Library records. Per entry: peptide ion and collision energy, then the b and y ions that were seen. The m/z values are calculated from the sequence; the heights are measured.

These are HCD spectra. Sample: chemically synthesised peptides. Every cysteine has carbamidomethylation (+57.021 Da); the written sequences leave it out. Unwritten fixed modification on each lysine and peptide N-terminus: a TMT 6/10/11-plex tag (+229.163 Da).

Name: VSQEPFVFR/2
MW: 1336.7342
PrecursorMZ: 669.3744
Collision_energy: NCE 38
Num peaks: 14
175.119 63 y1
322.187 11 y2
329.239 44 b1
416.271 16 b2
421.256 5 y3
544.329 29 b3
665.377 72 y5
673.372 100 b4
770.425 5 b5
794.420 6 y6
917.493 29 b6
922.478 6 y7
1009.510 34 y8
1016.561 14 b7

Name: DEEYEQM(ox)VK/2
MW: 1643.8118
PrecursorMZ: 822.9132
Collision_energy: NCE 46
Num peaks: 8
345.197 80 b1
376.276 51 y1
474.240 61 b2
475.344 23 y2
603.282 100 b3
766.346 50 b4
895.388 58 b5
1023.447 24 b6

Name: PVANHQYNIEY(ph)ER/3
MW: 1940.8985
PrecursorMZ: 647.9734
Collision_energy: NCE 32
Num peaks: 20
175.119 25 y1
374.719 52 b5^2
426.291 6 b2
438.748 100 b6^2
497.328 12 b3
520.280 29 b7^2
547.191 13 y3
577.301 31 b8^2
597.745 3 y8^2
611.371 70 b4
633.843 10 b9^2
666.274 10 y9^2
676.234 28 y4
698.365 6 b10^2
748.430 31 b5
789.318 21 y5
884.401 5 b12^2
903.361 36 y6
1066.424 55 y7
1194.483 2 y8